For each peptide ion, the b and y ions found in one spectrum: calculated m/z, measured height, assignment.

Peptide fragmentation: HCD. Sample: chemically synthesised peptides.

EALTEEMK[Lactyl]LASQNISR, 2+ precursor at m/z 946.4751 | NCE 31
775.406 ... 100 y7;
175.119 ... 94 y1;
704.369 ... 93 y6;
201.087 ... 64 b2;
888.490 ... 49 y8;
489.278 ... 31 y4;
262.151 ... 28 y2;
1219.646 ... 22 y10;
617.337 ... 16 y5;
673.304 ... 13 b6;
314.171 ... 11 b3;
1004.461 ... 10 b8;
702.340 ... 10 b12 2+;
415.219 ... 10 b4;
375.235 ... 9 y3;
544.261 ... 9 b5;
1088.606 ... 9 y9;
1477.732 ... 4 y12;
674.848 ... 2 y11 2+;
739.369 ... 1 y12 2+

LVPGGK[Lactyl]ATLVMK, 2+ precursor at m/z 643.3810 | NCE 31
537.305 ... 100 y10 2+;
1073.602 ... 17 y10;
278.153 ... 17 y2;
147.113 ... 16 y1;
796.456 ... 10 b8;
213.160 ... 8 b2;
976.550 ... 7 y9;
662.391 ... 5 y6;
919.528 ... 3 y8;
377.222 ... 3 y3;
490.306 ... 2 y4;
591.353 ... 2 y5;
431.757 ... 1 y7 2+;
624.372 ... 1 b6;
398.732 ... 1 b8 2+;
460.268 ... 1 y8 2+;
424.255 ... 1 b5;
455.274 ... 1 b9 2+;
695.409 ... 1 b7;
488.778 ... 1 y9 2+;
862.507 ... 1 y7

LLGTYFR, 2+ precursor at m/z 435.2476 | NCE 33
643.320 ... 100 y5;
175.119 ... 45 y1;
756.404 ... 32 y6;
227.175 ... 9 b2;
586.298 ... 6 y4;
322.187 ... 6 y2;
485.251 ... 5 y3

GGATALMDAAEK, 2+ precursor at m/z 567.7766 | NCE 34
777.381 ... 100 y7;
664.297 ... 70 y6;
147.113 ... 67 y1;
848.418 ... 57 y8;
418.230 ... 38 y4;
533.257 ... 35 y5;
186.087 ... 33 b3;
358.172 ... 23 b5;
276.155 ... 21 y2;
949.466 ... 17 y9;
347.193 ... 17 y3;
287.135 ... 14 b4;
115.050 ... 9 b2

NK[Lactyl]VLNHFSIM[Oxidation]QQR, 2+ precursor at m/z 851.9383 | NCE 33
315.166 ... 100 b2;
414.235 ... 41 b3;
175.119 ... 23 y1;
778.388 ... 14 y6;
1289.642 ... 13 y10;
925.456 ... 13 y7;
1062.515 ... 12 y8;
1176.558 ... 10 y9;
431.236 ... 7 y3;
1388.710 ... 6 y11;
578.271 ... 5 y4;
531.761 ... 5 y8 2+;
527.319 ... 4 b4

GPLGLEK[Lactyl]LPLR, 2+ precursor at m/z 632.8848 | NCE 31
155.081 ... 100 b2;
997.604 ... 72 y8;
827.499 ... 64 y6;
175.119 ... 56 y1;
385.256 ... 42 y3;
940.583 ... 21 y7;
325.187 ... 18 b4;
604.374 ... 18 y10 2+;
1110.688 ... 12 y9;
438.271 ... 11 b5;
698.456 ... 9 y5;
268.166 ... 9 b3;
498.340 ... 6 y4;
288.203 ... 4 y2;
499.306 ... 2 y8 2+;
489.287 ... 1 b9 2+

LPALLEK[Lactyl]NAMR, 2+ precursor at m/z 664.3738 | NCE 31
282.181 ... 100 b3;
607.832 ... 68 y10 2+;
1046.566 ... 60 y8;
820.398 ... 56 y6;
175.119 ... 55 y1;
933.482 ... 54 y7;
1117.603 ... 52 y9;
691.356 ... 37 y5;
395.265 ... 27 b4;
211.144 ... 23 b2;
491.239 ... 20 y4;
377.197 ... 10 y3;
306.159 ... 7 y2;
1214.656 ... 7 y10;
508.349 ... 5 b5;
637.392 ... 3 b6;
837.508 ... 1 b7;
951.551 ... 1 b8

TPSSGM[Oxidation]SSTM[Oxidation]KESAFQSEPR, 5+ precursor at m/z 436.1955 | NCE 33
272.172 ... 100 y2;
286.140 ... 61 b3;
175.119 ... 41 y1;
373.172 ... 17 b4

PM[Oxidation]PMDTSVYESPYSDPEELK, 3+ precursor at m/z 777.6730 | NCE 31
615.335 ... 100 y5;
1077.510 ... 61 y9;
817.394 ... 42 y7;
875.364 ... 38 b8;
245.095 ... 33 b2;
1164.542 ... 27 y10;
539.259 ... 27 y9 2+;
776.295 ... 23 b7;
588.216 ... 22 b5;
147.113 ... 22 y1;
473.189 ... 19 b4;
980.457 ... 17 y8;
260.197 ... 16 y2;
730.362 ... 14 y6;
582.775 ... 13 y10 2+;
1038.427 ... 11 b9;
689.263 ... 10 b6;
1293.584 ... 10 y11;
389.239 ... 9 y3;
1254.502 ... 8 b11;
1167.470 ... 7 b10;
1456.648 ... 5 y12;
308.171 ... 4 y5 2+;
490.732 ... 3 y8 2+;
365.685 ... 2 y6 2+;
1514.618 ... 1 b13